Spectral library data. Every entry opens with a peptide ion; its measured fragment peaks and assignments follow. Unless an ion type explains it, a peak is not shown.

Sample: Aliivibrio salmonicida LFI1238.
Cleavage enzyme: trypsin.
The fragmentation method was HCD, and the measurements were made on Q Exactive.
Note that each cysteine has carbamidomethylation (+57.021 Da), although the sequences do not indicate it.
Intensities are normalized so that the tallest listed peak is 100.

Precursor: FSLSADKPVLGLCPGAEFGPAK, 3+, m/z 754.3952
'169.0972','5' internal PA
'169.1336','7' internal PV-CO
'171.1128','5' internal LG
'197.1286','8' internal PV
'201.1234','17' y2-NH3
'207.1129','18' a2
'217.0972','7' b2-H2O
'218.1499','4' y2
'226.1186','14' internal PGA
'235.1078','15' b2
'244.1292','6' internal DK
'310.2126','7' internal PVL
'315.2024','13' y3
'330.1815','10' b3-H2O
'355.1613','8' internal PGAE
'372.2242','24' y4
'387.1869','4' internal LSAD
'437.2272','29' y9++
'480.3184','6' internal PVLGL
'517.2428','9' y10++
'519.2932','22' y5
'648.3357','8' y6
'719.3726','8' y7
'749.3817','6' b7
'776.3936','22' y8
'855.4363','4' y9-H2O
'873.4464','100' y9
'945.5070','4' b9
'1033.4771','15' y10
'1058.5907','4' b10
'1115.6099','15' b11
'1203.5829','8' y12
'1228.6931','10' b12
'1512.7885','7' y15
Assignment confidence: 99%